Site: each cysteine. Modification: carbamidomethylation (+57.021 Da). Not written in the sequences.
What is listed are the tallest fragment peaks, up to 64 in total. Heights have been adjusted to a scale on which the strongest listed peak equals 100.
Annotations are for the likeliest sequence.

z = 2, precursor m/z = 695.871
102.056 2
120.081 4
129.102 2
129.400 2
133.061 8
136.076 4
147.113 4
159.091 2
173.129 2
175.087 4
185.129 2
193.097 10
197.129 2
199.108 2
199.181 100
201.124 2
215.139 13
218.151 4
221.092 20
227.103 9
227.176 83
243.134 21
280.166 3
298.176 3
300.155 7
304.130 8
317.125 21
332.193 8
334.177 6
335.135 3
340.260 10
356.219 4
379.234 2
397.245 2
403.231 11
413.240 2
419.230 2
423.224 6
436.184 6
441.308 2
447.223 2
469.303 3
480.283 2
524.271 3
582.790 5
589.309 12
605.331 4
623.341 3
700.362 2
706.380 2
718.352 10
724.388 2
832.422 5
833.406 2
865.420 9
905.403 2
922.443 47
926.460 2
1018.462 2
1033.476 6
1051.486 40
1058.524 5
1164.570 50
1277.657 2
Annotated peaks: y1 +K at 147.113 | y2 +A at 218.151 | y3 +N at 332.193 | y4 +A at 403.231 | y5 +W at 589.309 | y6 +E at 718.352 | y7 +F at 865.420 | y8 +G at 922.443 | y9 +E at 1051.486 | y10 +I at 1164.570 | y10++ at 582.790 | y11 +I at 1277.657 | b2 +LI at 227.176 | b3 +I at 340.260 | b4 +E at 469.303 | y1-H2O at 129.102 | y2-NH3 at 201.124 | y9-H2O at 1033.476 | a2 at 199.181 | a4 at 441.308 | IE-CO internal at 215.139 | IE internal at 243.134 | IEG internal at 300.155 | IIE internal at 356.219 | IIEG internal at 413.240 | IEGF internal at 447.223 | imm E at 102.056 | imm F at 120.081 | imm W at 159.091
Suggested sequence: LIIEGFEWANAK, 99%
Mods: none
Chemical formula: C66H99N15O18
Calculated monoisotopic mass: 1389.7293 Da
Intensity explained: 74%
Bonds covered: 11 of 11
From protein: Cct-6 (WBGene00281866, A0A8R1Z1A9)
Taxon: Pristionchus pacificus
Neutral mass: 1389.727 Da
Stretches of unproven order: none

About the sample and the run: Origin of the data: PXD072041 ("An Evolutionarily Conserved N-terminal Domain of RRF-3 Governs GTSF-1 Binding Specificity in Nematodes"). Species in the dataset: Caenorhabditis briggsae and Pristionchus pacificus. Conditions of this sample: material: whole animals (gravid adults); genotype: wild type; treatment: IgG control (rabbit IgG); time: adult; extract: immunoprecipitation. The protease used was trypsin. Instrument = Q Exactive Plus; fragmentation = HCD.